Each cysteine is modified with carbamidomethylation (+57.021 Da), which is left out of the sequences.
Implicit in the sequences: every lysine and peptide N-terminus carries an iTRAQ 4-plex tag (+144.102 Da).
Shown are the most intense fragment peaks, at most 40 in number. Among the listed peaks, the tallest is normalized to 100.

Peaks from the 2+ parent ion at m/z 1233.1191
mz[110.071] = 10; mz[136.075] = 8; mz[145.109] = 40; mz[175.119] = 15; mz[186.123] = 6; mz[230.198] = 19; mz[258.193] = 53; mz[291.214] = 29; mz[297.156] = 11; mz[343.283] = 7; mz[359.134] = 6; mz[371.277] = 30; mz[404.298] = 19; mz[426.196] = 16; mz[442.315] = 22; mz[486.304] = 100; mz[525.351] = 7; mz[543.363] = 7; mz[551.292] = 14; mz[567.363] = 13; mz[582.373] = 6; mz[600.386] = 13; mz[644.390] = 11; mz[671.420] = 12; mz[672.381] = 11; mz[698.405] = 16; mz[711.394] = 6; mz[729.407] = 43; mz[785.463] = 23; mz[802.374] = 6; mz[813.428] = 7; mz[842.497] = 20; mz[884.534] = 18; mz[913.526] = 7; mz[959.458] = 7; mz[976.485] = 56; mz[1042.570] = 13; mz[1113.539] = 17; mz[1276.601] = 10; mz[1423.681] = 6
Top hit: LIDWGLAEFYHPAQEYNVR
How sure: 99%
Modified residues: only the fixed ones
Monoisotopic mass: 2464.2297 Da
Precursor error: -2.5 ppm
Matched intensity: 72%
Cleavages seen: 13 of 18
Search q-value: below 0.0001
Source protein: Casein kinase II subunit alpha' (Csnk2a2, O54833)
Residues: 174-192
Precursor neutral mass: 2464.224 Da
Stretches of unproven order: P12-E15, Y16-V18
Identified fragments:
mz[110.071] = 10 "imm H"; mz[136.075] = 8 "imm Y"; mz[145.109] = 40 "whole tag"; mz[175.119] = 15 "y1"; mz[186.123] = 6 "unknown"; mz[230.198] = 19 "a1"; mz[258.193] = 53 "b1"; mz[291.214] = 29 "unknown"; mz[297.156] = 11 "internal PAQ"; mz[343.283] = 7 "a2"; mz[359.134] = 6 "internal DWG"; mz[371.277] = 30 "b2"; mz[404.298] = 19 "unknown"; mz[426.196] = 16 "internal PAQE"; mz[442.315] = 22 "unknown"; mz[486.304] = 100 "b3"; mz[525.351] = 7 "unknown"; mz[543.363] = 7 "unknown"; mz[551.292] = 14 "y4"; mz[567.363] = 13 "unknown"; mz[582.373] = 6 "unknown"; mz[600.386] = 13 "unknown"; mz[644.390] = 11 "a4"; mz[671.420] = 12 "unknown"; mz[672.381] = 11 "b4"; mz[698.405] = 16 "unknown"; mz[711.394] = 6 "b5-H2O"; mz[729.407] = 43 "b5"; mz[785.463] = 23 "unknown"; mz[802.374] = 6 "unknown"; mz[813.428] = 7 "unknown"; mz[842.497] = 20 "b6"; mz[884.534] = 18 "unknown"; mz[913.526] = 7 "b7"; mz[959.458] = 7 "y8-NH3"; mz[976.485] = 56 "y8"; mz[1042.570] = 13 "b8"; mz[1113.539] = 17 "y9"; mz[1276.601] = 10 "y10"; mz[1423.681] = 6 "y11"

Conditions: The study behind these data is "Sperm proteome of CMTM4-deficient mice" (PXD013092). This one is from Mus musculus. Conditions of this sample: material: sperm; itraq mix: Cmtm4 knockout and wild type. Digestion protease: trypsin. The instrument used was Q Exactive.